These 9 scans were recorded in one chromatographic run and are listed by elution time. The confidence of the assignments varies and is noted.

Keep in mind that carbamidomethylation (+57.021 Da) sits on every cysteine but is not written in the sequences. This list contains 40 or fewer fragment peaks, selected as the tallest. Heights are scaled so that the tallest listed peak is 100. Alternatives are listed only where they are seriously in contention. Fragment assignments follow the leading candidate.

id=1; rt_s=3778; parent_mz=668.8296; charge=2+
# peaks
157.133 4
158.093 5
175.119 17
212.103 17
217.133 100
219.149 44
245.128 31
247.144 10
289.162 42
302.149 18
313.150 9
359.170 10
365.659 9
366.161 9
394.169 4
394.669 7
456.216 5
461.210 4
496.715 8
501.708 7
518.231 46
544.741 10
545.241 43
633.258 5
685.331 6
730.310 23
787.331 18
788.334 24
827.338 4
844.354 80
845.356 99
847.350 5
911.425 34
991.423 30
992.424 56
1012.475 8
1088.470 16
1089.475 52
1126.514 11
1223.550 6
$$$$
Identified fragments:
175.12 y1 +R
685.33 y5
911.43 y7 +PE
456.22 y7^2
1012.48 y8 +T
1126.51 y9 +N
158.09 y1-NH3
Interpretation: IPNTPEYEFAR (90%)
Monoisotopic mass: 1335.6459 Da
Matched intensity: 9%
Residues the ladder does not order: I1-P2, P5-E6, Y7-A10
Likely interfering peptide: FVPFGGPDGGDGGR, charge 2, m/z 667.81; its peaks: b2 247.14, y3 289.16, y5 461.21, y6 518.23, y7 633.26, y8 730.31, y9 787.33, y10 844.35, y11 991.42, y12 1088.47

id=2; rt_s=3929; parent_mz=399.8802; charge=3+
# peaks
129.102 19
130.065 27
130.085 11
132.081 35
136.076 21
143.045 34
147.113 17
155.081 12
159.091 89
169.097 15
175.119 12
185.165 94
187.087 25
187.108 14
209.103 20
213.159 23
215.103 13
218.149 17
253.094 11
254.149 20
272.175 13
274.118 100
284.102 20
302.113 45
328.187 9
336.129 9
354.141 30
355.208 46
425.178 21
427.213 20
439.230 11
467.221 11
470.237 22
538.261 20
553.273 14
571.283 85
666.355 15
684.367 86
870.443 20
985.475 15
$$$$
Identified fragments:
147.11 y1 +K
218.15 y2 +A
355.21 y3 +H
470.24 y4 +D
571.28 y5 +T
684.37 y6 +L
870.44 y7 +W
985.48 y8 +D
213.16 b2 +IV
328.19 b3 +D
129.10 y1-H2O
130.09 y1-NH3
553.27 y5-H2O
666.36 y6-H2O
427.21 y7-NH3^2
185.17 a2
187.11 internal VD-CO
209.10 internal HA
215.10 internal VD
253.09 internal DH
274.12 internal DW-CO
302.11 internal DW
336.13 internal TDH-H2O
354.14 internal TDH
425.18 internal TDHA
467.22 internal LTDH
159.09 W immonium
Interpretation: IVDWLTDHAK (99%)
Monoisotopic mass: 1196.6190 Da
Matched intensity: 77%
Residues the ladder does not order: I1-V2

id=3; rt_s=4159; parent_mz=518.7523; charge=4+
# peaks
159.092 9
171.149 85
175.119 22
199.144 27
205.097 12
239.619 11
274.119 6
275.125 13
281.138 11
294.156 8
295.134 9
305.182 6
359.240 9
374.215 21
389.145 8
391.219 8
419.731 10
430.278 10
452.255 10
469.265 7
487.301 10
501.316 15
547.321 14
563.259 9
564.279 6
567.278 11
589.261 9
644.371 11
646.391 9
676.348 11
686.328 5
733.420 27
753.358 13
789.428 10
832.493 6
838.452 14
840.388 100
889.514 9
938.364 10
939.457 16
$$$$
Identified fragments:
175.12 y1 +R
563.26 y4 +CLD
676.35 y5 +L
789.43 y6 +L
564.28 y10^2
275.13 b2 +HH
589.26 b4 +WQ
295.13 b4^2
159.09 W immonium
Interpretation: HHWQLGGEGSGHLLCLDR (90%)
Monoisotopic mass: 2070.9806 Da
Matched intensity: 16%
Residues the ladder does not order: W3-Q4, L5-E8, G9-H12, C15-D17
Likely interfering peptide: FGVSVSTIAR, charge 2, m/z 518.79; its peaks: b2 205.10, y3 359.24, y5 547.32, y6 646.39, y7 733.42, y8 832.49, y9 889.51

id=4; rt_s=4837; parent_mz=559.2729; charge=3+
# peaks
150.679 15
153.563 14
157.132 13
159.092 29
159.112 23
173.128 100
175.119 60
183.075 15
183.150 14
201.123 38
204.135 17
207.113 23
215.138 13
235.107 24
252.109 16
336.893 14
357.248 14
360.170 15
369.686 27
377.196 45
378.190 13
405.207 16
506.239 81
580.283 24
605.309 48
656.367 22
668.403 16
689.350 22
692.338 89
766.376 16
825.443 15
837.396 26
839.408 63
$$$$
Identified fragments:
175.12 y1 +R
377.20 y3 +AM
506.24 y4 +E
605.31 y5 +V
692.34 y6 +S
839.41 y7 +F
215.14 b2 +LT
580.28 b5 +NHN
837.40 b7 +WA
360.17 y3-NH3
207.11 internal FS-CO
235.11 internal FS
252.11 internal NH
159.09 W immonium
Interpretation: LTNHNWAFSVEAMR (99%)
Monoisotopic mass: 1674.7937 Da
Matched intensity: 57%
Residues the ladder does not order: L1-T2, N3-N5, W6-A7, A12-M13

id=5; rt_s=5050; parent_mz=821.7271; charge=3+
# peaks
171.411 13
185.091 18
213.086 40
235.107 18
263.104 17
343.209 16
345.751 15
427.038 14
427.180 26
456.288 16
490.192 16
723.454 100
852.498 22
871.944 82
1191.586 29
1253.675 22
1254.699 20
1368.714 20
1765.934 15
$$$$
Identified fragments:
343.21 y3 +PAR
456.29 y4 +L
723.45 y7 +PGI
852.50 y8 +E
1253.68 y12
1368.71 y13 +D
871.94 y16^2 +PNY
213.09 b2-H2O
427.18 b4-H2O
235.11 internal DF-CO
263.10 internal DF
490.19 internal PNYD
Interpretation: ETVDFEPNYDGSEKEPGILPAR (90%)
Monoisotopic mass: 2462.1601 Da
Matched intensity: 76%
Residues the ladder does not order: E1-E6, P7-Y9, G11-K14, P16-I18, P20-R22

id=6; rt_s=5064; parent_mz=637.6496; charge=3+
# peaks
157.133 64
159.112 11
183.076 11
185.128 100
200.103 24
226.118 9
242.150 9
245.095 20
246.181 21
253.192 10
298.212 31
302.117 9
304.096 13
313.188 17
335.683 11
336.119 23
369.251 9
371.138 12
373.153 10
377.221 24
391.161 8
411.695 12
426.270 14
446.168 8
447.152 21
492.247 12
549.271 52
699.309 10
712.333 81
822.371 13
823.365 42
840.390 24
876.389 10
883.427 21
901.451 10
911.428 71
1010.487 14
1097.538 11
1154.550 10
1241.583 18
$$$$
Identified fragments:
246.18 y2 +VK
377.22 y3 +M
492.25 y4 +D
549.27 y5 +G
712.33 y6 +Y
840.39 y7 +Q
911.43 y8 +A
1010.49 y9 +V
1097.54 y10 +S
1154.55 y11 +G
1241.58 y12 +S
185.13 b2 +IA
298.21 b3 +I
369.25 b4 +A
426.27 b5 +G
901.45 b10
823.37 y7-NH3
411.70 y7-H2O^2
883.43 b10-H2O
157.13 a2
200.10 internal AQ
226.12 internal AGP
242.15 internal IAG
245.10 internal PM(ox)
302.12 internal GPM(ox)
304.10 internal GDM
313.19 internal AIAG
336.12 internal YGD
373.15 internal AGPM(ox)
Interpretation: IAIAGPM(ox)SGSVAQYGDMVK (99%)
Monoisotopic mass: 1909.9278 Da
Matched intensity: 86%
Residues the ladder does not order: I1-A2, P6-M7, V18-K19

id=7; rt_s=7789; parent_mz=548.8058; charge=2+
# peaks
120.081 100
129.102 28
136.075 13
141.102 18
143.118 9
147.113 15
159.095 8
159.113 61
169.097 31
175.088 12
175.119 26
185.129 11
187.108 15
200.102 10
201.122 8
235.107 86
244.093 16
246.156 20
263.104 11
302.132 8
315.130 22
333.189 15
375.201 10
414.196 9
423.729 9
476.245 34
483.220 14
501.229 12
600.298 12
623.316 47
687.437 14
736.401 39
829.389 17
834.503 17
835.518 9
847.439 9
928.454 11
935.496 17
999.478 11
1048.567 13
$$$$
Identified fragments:
147.11 y1 +K
687.44 y6
834.50 y7 +F
263.10 b2 +DF
129.10 y1-H2O
235.11 a2
120.08 F immonium
Interpretation: DFFNSLLLK (90%)
Monoisotopic mass: 1095.5964 Da
Matched intensity: 32%
Residues the ladder does not order: D1-F2, N4-L8

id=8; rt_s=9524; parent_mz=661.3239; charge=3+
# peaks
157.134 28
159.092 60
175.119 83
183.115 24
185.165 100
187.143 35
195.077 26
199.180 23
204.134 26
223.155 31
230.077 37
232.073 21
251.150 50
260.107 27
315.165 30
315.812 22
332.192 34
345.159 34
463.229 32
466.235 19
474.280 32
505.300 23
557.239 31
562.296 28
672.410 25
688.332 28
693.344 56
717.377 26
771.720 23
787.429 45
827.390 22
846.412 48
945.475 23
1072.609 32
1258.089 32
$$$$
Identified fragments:
204.13 y2 +GK
332.19 y3 +Q
463.23 y4 +M
562.30 y5 +V
693.34 y6 +M
688.33 b6
315.17 y3-NH3
557.24 b5-H2O
345.16 internal LCA
Interpretation: ETLCALMQQTIMVMQGK (90%)
Monoisotopic mass: 1980.9505 Da
Matched intensity: 25%
Residues the ladder does not order: E1-L6, M7-I11, G16-K17

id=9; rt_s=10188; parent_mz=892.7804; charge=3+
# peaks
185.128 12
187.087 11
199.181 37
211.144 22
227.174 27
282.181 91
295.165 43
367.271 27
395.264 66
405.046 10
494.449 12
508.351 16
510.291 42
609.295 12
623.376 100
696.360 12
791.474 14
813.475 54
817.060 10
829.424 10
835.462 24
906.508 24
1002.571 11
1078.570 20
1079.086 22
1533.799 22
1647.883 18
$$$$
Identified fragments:
295.17 y6^2
211.14 b2 +LP
282.18 b3 +A
510.29 b5 +DI
623.38 b6 +L
Interpretation: LPADILFGM(ox)GM(ox)TYNGYLVVNTLGGK (60%)

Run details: Sample: Cupriavidus metallidurans CH34. Cupriavidus metallidurans CH34 and its plasmid-free derivative AE104 were challenged with a toxic metal mix or starved of metals with EDTA and compared with untreated controls. Label-free bottom-up proteomics measured the proteome changes after 3 hours (1.5 cell duplications), in soluble and membrane fractions. Sample conditions: medium: Tris-buffered mineral salt medium with sodium gluconate. Enzyme used for proteolysis: trypsin. Fragmentation: HCD; instrument: Orbitrap Exploris 480.